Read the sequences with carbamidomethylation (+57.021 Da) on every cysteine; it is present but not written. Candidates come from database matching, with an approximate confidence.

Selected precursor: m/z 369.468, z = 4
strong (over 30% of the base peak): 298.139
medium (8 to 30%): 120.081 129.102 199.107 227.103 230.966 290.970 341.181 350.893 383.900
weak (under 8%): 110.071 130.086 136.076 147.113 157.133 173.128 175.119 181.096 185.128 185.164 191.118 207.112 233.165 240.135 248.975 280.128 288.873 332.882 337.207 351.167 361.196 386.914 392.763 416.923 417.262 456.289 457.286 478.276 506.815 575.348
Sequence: EPVHVEVRLLQR - near certain
Mods: none; Elemental formula: C65H111N21O18; Explained intensity: 26%; Order not fixed by the main ion series: V7-Q11
Interpreted peaks:
175.119 y1
392.763 y6^2
457.286 y7^2
506.815 y8^2
575.348 y9^2
383.900 y9^3
416.923 y10^3
337.207 y11^4
227.103 b2
199.107 a2
110.071 immonium H

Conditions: Sample conditions: run type: standard. Ions fragmented via HCD. These are synthetic peptides, not a digest.